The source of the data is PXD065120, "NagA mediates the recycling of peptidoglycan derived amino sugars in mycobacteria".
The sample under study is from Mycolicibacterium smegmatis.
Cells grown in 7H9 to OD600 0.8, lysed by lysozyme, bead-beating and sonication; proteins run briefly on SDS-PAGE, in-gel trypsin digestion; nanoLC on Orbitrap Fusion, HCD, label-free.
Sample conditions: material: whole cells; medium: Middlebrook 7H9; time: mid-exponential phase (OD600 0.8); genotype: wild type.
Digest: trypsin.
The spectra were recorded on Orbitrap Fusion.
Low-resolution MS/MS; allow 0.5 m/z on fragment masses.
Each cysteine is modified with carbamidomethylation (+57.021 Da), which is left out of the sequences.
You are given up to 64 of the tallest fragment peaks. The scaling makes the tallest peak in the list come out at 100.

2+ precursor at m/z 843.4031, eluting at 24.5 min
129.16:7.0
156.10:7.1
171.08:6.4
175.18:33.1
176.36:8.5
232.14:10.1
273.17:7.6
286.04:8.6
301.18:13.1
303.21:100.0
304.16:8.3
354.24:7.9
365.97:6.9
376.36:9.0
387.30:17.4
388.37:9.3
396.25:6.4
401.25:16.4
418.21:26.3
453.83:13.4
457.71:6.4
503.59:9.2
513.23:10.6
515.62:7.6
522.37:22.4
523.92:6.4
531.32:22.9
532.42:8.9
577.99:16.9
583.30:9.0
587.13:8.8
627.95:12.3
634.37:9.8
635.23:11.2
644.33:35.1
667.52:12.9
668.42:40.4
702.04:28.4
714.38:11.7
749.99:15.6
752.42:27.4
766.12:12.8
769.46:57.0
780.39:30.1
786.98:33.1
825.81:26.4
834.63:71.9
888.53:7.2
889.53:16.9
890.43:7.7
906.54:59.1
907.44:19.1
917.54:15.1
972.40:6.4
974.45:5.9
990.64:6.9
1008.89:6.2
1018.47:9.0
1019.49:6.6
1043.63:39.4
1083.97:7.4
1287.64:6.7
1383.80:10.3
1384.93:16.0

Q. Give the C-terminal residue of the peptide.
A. Residue: arginine (R).

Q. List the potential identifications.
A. IGIDDEHHTHLDAGR, 99%

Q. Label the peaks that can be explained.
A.
171.08	b2
175.18	y1
232.14	y2
303.21	y3
376.36	y7-H2O²⁺
401.25	y4-NH3
418.21	y4
453.83	y8²⁺
522.37	y9²⁺
531.32	y5
532.42	y5+i
577.99	y10-H2O²⁺
587.13	y10²⁺
644.33	y11²⁺
668.42	y6
702.04	y12²⁺
752.42	y7-NH3 or a7
769.46	y7
780.39	b7
786.98	y14²⁺
834.63	p-H2O²⁺
888.53	y8-H2O
889.53	y8-NH3
890.43	y8-NH3+i
906.54	y8
907.44	y8+i
917.54	b8
990.64	a9
1018.47	b9
1019.49	b9+i
1043.63	y9
1287.64	y11
1383.80	b12

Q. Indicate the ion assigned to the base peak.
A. m/z 303.21: y3, the last 3 residues (AGR), charge 1+.

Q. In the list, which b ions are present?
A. b2, b7, b8, b9 and b12.

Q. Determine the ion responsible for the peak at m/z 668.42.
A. That's y6 at m/z 668.42, in other words the last 6 residues (HLDAGR), charge 1+.